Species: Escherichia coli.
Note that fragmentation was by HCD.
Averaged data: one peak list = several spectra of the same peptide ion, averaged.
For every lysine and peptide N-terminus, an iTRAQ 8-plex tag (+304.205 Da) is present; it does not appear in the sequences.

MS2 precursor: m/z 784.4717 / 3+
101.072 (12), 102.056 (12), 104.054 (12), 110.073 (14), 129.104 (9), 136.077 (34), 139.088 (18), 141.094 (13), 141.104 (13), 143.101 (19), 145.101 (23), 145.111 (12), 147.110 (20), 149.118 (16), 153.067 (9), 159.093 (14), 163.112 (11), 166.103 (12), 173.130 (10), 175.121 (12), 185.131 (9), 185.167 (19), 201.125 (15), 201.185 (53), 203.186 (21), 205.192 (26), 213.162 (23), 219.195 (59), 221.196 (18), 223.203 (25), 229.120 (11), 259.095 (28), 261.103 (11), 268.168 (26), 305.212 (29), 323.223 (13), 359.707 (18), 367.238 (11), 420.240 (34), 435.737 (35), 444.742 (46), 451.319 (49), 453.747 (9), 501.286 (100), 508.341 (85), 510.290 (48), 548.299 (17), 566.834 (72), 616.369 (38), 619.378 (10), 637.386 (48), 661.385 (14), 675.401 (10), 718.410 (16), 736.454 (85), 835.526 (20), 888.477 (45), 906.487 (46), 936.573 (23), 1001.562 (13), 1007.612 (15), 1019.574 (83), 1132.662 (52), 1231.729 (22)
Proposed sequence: N(deam)QLGSTIIVLATVVEGK
ID confidence: 0.99
PTMs: deamidation on N1 | Chemical formula: C91[13C]14H183N25[15N]2O32 | Monoisotopic mass: 2350.3933 Da | Intensity explained: 42% | Backbone bonds with an ion: 15 of 16 | Protein match: Alanine--tRNA ligase (alaS, P00957) | Location: 795-811 | Order taken from the database: S5-T6
Explained peaks: 101.07 -> imm(Q); 102.06 -> imm(E); 305.21 -> intact tag; 420.24 -> b1; 451.32 -> y1; 508.34 -> y2; 548.30 -> b2; 619.38 -> y3-H2O; 637.39 -> y3; 661.39 -> b3; 718.41 -> b4; 736.45 -> y4; 835.53 -> y5; 888.48 -> b6-H2O; 906.49 -> b6; 936.57 -> y6; 1001.56 -> b7-H2O; 1007.61 -> y7; 1019.57 -> b7; 1132.66 -> b8; 1231.73 -> b9